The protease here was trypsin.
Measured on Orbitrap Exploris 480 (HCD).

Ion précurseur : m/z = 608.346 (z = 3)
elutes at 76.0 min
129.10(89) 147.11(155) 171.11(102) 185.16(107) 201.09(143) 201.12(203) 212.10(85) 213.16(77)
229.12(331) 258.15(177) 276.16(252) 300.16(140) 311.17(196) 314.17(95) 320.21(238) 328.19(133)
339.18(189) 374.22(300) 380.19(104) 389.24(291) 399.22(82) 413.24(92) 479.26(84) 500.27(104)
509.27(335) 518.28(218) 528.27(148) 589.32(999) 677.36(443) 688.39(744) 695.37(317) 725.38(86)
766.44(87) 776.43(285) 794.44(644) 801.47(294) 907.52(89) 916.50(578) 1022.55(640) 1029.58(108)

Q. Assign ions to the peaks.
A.
y1 +K 147.11
y2 +E 276.16
y3 +I 389.24
y4 +E 518.28
y5 +A 589.32
y6 +V 688.39
y7 +L 801.47
y8 +D 916.50
y9 +I 1029.58
b5 509.27
b7 +VS 695.37
b8 +V 794.44
b9 +I 907.52
b10 +D 1022.55
y1-H2O 129.10
y2-H2O 258.15
y4-H2O 500.27
b7-H2O 677.36
b8-H2O 776.43
a8 766.44
internal-VA 171.11
internal-VI-CO 185.16
internal-AE 201.09
internal-ID-CO 201.12
internal-PN 212.10
internal-VI 213.16
internal-ID 229.12
internal-VAE 300.16
internal-PNV 311.17
internal-AEI 314.17
internal-VID 328.19
internal-DLVA 399.22
internal-LVAE 413.24

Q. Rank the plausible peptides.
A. VPTPNVSVIDLVAEIEK (prob. 0.98)

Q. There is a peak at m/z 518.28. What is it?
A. The peak at m/z 518.28 comes from y4, that is, the last 4 residues (EIEK), charge 1+.

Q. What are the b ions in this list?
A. b5, b7, b8, b9 and b10.